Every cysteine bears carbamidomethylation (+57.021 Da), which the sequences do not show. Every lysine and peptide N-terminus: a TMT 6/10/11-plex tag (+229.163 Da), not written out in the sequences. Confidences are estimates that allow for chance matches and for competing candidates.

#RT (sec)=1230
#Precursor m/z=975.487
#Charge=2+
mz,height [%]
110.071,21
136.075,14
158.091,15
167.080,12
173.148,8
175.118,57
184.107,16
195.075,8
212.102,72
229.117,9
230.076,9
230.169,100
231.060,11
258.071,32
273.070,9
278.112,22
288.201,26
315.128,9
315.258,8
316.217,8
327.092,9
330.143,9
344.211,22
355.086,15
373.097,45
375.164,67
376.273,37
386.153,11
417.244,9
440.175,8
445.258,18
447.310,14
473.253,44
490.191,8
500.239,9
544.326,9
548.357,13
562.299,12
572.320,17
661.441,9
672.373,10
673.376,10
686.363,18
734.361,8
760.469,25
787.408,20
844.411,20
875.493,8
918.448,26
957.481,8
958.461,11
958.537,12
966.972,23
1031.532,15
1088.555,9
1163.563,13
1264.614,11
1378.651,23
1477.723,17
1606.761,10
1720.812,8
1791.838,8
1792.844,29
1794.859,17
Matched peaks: 175.118 is y1+ +R; 288.201 is y2+ +L; 417.244 is y3+ +E; 734.361 is y6+ +STE; 1163.563 is y10+; 1264.614 is y11+ +T; 1378.651 is y12+ +N; 1477.723 is y13+ +V; 1606.761 is y14+ +E; 344.211 is b1+ +N; 473.253 is b2+ +E; 572.320 is b3+ +V; 686.363 is b4+ +N; 787.408 is b5+ +T; 918.448 is b6+ +M; 1031.532 is b7+ +L; 1088.555 is b8+ +G; 158.091 is y1-NH3+; 844.411 is y7-H2O+; 316.217 is a1+; 445.258 is a2+; 544.326 is a3+; 966.972 is p-NH3++; 230.169 is whole tag
Best candidate: NEVNTMLGQSTEELR
Match probability: 0.99
Mods: only the fixed ones
Chemical formula: C77[13C]4H137N22[15N]O30S
Bond coverage: 12 of 14
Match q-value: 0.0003
Order not fixed by the main ion series: S10-E12

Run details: Protease for the digest: trypsin. Dissociation method: HCD.